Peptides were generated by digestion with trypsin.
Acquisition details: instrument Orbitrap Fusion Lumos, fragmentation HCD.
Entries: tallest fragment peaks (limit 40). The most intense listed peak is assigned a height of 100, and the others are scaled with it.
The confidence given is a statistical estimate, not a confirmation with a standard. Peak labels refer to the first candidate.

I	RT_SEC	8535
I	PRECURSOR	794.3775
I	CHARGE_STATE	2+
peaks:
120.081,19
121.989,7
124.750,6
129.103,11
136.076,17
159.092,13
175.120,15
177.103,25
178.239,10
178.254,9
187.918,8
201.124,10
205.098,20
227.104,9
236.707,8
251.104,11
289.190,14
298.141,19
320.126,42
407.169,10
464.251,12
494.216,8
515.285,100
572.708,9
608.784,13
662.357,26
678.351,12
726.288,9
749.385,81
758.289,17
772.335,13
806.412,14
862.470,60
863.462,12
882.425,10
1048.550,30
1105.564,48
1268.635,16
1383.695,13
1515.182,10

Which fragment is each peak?
* 289.190 = y3
* 515.285 = y5
* 662.357 = y6
* 749.385 = y7
* 862.470 = y8
* 1048.550 = y9
* 1105.564 = y10
* 1268.635 = y11
* 205.098 = b2
* 320.126 = b3
* 726.288 = b6
* 129.103 = y1-H2O
* 201.124 = y2-NH3
* 177.103 = a2
* 227.104 = internal-PE
* 298.141 = internal-PEA
* 120.081 = imm F
* 136.076 = imm Y
* 159.092 = imm W

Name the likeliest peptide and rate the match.
- GFDYGWISFPEAAK, probability 0.99

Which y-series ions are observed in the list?
y3, y5, y6, y7, y8, y9, y10 and y11.

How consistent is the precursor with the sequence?
Error -0.1 ppm vs. calculated m/z 794.3775.